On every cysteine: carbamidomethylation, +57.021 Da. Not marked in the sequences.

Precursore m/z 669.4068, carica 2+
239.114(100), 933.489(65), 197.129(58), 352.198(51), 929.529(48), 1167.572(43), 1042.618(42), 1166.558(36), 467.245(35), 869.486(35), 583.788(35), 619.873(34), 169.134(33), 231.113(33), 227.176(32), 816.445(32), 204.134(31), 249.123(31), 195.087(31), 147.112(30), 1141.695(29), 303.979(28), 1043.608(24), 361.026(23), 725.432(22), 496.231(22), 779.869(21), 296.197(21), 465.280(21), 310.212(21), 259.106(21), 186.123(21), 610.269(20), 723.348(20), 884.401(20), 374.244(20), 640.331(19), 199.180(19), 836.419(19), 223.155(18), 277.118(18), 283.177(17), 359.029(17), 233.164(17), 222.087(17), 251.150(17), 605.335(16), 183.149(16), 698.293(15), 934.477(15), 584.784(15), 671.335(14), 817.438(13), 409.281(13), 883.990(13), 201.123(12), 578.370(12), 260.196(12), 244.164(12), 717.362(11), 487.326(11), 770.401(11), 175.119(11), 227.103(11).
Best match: VPVLLEEQGIIK
Confidence: 0.99
Alternatives: none found
Calculated mass: 1336.7966 Da; Explained intensity: 23%; Backbone bonds with an ion: 7 of 11; From protein: CTP synthase 2 (CTPS2, Q1RMS2); Residues: 253-264; Taxon: Bos taurus; Observed mass: 1336.799 Da
Marked peaks: 147.112 [y1], 169.134 [a2], 197.129 [b2], 260.196 [y2], 296.197 [b3], 310.212 [int. PVL], 409.281 [b4], 619.873 [y11²⁺], 816.445 [y7], 929.529 [y8], 1042.618 [y9], 1141.695 [y10]

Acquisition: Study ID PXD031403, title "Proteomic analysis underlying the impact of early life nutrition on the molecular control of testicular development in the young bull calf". In terms of species, the sample is from Bos taurus. Experimental condition: material: testes parenchyma. Proteins were proteolysed with trypsin. Peptides were fragmented with HCD and the spectra were recorded on Q Exactive.